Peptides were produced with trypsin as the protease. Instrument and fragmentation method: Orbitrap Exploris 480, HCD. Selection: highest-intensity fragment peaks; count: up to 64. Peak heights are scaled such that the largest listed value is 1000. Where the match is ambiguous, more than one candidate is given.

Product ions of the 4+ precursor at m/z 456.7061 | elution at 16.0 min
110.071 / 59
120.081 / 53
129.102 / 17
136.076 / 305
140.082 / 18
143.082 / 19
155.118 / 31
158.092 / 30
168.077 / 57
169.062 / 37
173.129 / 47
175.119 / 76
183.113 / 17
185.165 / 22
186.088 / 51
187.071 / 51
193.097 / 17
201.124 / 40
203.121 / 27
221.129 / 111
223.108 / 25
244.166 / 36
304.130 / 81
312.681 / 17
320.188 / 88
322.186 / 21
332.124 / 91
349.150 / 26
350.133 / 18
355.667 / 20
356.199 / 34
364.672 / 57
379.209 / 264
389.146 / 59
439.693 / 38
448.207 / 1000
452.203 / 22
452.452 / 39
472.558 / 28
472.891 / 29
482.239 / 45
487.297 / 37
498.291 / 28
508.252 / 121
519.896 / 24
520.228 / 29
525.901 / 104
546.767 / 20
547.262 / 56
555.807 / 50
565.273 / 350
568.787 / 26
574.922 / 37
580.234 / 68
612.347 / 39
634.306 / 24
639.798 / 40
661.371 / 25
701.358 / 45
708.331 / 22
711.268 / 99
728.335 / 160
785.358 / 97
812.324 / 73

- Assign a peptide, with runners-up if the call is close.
  TFC(+57.02)HWEHDSHAQLR 0.99

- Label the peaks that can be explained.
  175.12 [y1+], 487.30 [y4+], 312.68 [y5++], 356.20 [y6++], 482.24 [y8++], 546.77 [y9++], 639.80 [y10++], 708.33 [y11++], 472.56 [y11+++], 525.90 [y12+++], 574.92 [y13+++], 158.09 [y1-NH3+], 221.13 [a2+], 452.20 [prec-H2O++++], 452.45 [prec-NH3++++], 110.07 [imm(H)], 120.08 [imm(F)], 472.89 [y11+++ 13C]
Probable co-eluting peptide: QGYGEGFR, 2+, precursor 457.21. Ions: 186.09 [b2+], 322.19 [y2+], 349.15 [b3+], 379.21 [y3+], 508.25 [y4+], 565.27 [y5+], 728.34 [y6+], 785.36 [y7+]